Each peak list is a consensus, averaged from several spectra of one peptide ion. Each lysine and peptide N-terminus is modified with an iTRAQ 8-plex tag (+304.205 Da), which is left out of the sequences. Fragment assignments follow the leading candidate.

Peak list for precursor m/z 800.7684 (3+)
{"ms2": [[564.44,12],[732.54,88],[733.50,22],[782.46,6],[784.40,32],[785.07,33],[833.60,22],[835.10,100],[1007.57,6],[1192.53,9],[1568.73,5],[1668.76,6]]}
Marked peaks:
  564.44 y2
  732.54 y4
  833.60 y5
  1192.53 b8
  784.40 b11²⁺
  1668.76 b12
  835.10 b12²⁺
Sequence: SDELDAAWDLFTPALK
Conf.: strong
Modified residues: only the fixed ones | Elemental formula: C96[13C]14H170N24[15N]2O33 | Calculated monoisotopic mass: 2399.2834 Da | Share of listed intensity explained: 79% | Backbone bonds with an ion: 4 of 15 | Protein match: Glucose-6-phosphate 1-dehydrogenase 1, chloroplastic (G6PD1, Q43727) | Location: 522-537 | Species: Arabidopsis thaliana

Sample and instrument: Derived from Arabidopsis thaliana. The data were collected using CID fragmentation. MS2 resolution: low (0.5 m/z tolerance).